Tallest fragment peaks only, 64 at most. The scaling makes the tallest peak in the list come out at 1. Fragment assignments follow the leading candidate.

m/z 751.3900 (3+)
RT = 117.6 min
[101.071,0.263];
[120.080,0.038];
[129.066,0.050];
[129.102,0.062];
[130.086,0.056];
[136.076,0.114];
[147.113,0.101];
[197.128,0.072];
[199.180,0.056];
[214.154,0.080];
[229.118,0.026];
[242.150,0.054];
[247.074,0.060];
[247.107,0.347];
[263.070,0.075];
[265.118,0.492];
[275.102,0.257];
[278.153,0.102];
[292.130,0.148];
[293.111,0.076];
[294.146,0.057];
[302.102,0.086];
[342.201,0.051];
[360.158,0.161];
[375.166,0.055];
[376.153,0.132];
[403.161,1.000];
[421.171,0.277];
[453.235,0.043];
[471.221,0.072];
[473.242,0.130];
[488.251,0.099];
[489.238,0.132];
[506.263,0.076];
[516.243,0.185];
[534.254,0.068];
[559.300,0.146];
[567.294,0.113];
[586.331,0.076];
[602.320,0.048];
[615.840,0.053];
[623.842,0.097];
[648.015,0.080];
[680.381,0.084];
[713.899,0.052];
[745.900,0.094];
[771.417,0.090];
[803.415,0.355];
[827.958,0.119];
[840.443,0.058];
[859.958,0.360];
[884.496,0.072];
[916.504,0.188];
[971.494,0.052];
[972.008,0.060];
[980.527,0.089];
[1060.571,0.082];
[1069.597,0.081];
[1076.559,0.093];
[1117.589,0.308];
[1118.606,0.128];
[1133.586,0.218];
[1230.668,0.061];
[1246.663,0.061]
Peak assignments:
| m/z | ion |
|---|---|
| 147.113 | y1 |
| 278.153 | y2 |
| 506.263 | y4 |
| 1060.571 | y9 |
| 1117.589 | y10 |
| 559.300 | y10++ |
| 1230.668 | y11 |
| 615.840 | y11++ |
| 745.900 | y13++ |
| 803.415 | y14++ |
| 859.958 | y15++ |
| 916.504 | y16++ |
| 980.527 | y17++ |
| 293.111 | b2 |
| 421.171 | b3 |
| 534.254 | b4 |
| 129.102 | y1-H2O |
| 130.086 | y1-NH3 |
| 488.251 | y4-H2O |
| 489.238 | y4-NH3 |
| 713.899 | y13-CH4SO++ |
| 771.417 | y14-CH4SO++ |
| 827.958 | y15-CH4SO++ |
| 884.496 | y16-CH4SO++ |
| 972.008 | y17-NH3++ |
| 275.102 | b2-H2O |
| 403.161 | b3-H2O |
| 516.243 | b4-H2O |
| 265.118 | a2 |
| 214.154 | internal QI-CO |
| 229.118 | internal ID |
| 242.150 | internal QI |
| 263.070 | internal DM(+15.99) |
| 292.130 | internal YQ |
| 342.201 | internal IID |
| 360.158 | internal EVM |
| 376.153 | internal IDM(+15.99) |
| 101.071 | immonium Q |
| 136.076 | immonium Y |
Top hit: EYQIIDM(+15.99)LIGPTLKDEVMK
Match confidence: high, 98%
Other contenders: none found
Mods: oxidation on M7; Molecular formula: C100H166N22O32S2; Intensity explained: 73%; Bonds covered: 11 of 18; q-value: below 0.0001; Precursor neutral mass: 2251.148 Da; Stretches of unproven order: E1-Y2, M7-L8, P11-D15, E16-V17

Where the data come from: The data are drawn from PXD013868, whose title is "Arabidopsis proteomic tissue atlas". Material from Arabidopsis thaliana was analysed. Recorded for this sample: strain: Columbia-0; genotype: wild type. Protease: trypsin. Instrument: Q Exactive HF, HCD.